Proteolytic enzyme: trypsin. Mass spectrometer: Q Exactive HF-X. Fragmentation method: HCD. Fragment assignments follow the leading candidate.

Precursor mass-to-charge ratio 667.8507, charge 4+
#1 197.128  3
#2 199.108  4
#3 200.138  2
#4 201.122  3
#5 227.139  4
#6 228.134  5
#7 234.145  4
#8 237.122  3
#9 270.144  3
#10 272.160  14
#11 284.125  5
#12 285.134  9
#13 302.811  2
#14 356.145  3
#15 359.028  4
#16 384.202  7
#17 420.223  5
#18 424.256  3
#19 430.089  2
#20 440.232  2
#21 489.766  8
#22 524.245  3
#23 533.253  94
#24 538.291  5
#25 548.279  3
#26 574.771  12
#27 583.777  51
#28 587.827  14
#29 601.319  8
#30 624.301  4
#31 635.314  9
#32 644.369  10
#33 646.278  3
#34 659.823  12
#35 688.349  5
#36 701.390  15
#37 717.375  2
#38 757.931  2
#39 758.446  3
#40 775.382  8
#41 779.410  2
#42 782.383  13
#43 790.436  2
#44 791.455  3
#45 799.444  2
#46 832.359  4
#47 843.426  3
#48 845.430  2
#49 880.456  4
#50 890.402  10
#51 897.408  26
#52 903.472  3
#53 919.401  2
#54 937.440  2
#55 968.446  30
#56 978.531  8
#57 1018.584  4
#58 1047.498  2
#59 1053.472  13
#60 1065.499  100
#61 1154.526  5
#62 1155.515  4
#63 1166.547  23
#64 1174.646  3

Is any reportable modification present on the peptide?
No, none.

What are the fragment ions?
m/z 285.13: b2
m/z 356.15: PEE internal
m/z 384.20: b3
m/z 424.26: PVIN internal
m/z 440.23: b7^2+
m/z 489.77: b8^2+
m/z 538.29: b9^2+
m/z 587.83: b10^2+
m/z 601.32: y5
m/z 644.37: b11^2+
m/z 688.35: y6
m/z 701.39: b12^2+
m/z 757.93: b13^2+
m/z 775.38: y7
m/z 799.44: b14-H2O^2+
m/z 890.40: y8
m/z 978.53: b8
m/z 1053.47: y9
m/z 1154.53: y10
m/z 1174.65: b10

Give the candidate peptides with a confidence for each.
  FHVPRQNVPVINITYDSSPEEVK	99%

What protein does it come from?
Epidermal growth factor receptor kinase substrate 8 (Eps8, Q08509), residues 708 to 730.

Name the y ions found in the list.
y5, y6, y7, y8, y9 and y10.

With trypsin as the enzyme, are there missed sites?
n = 1; after R5.